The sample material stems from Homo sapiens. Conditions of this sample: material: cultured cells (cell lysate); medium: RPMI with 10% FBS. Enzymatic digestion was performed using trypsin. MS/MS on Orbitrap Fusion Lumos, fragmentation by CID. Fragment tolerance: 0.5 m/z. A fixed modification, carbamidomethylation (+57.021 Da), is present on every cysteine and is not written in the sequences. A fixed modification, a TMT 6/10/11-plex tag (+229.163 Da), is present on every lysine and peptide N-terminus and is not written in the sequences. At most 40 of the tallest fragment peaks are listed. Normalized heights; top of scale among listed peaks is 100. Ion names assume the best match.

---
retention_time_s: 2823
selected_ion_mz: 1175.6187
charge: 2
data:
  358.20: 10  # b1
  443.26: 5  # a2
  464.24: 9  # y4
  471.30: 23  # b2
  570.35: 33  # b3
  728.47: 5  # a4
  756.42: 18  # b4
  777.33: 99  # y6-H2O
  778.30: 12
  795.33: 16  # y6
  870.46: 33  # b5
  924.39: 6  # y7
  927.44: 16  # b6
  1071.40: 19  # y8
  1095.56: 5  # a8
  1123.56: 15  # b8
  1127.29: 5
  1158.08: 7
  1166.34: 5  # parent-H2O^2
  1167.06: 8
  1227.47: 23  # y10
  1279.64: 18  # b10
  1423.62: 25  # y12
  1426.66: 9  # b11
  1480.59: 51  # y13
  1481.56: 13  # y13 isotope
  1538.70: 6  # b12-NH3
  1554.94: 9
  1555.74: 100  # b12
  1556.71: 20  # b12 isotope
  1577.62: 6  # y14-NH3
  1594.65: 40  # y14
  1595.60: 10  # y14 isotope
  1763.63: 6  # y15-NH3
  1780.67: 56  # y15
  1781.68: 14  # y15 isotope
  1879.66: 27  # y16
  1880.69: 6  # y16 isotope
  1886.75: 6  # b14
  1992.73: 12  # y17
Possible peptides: {"QIVWNGPVGVFEW[Oxidation]EAFAR": "leaning"}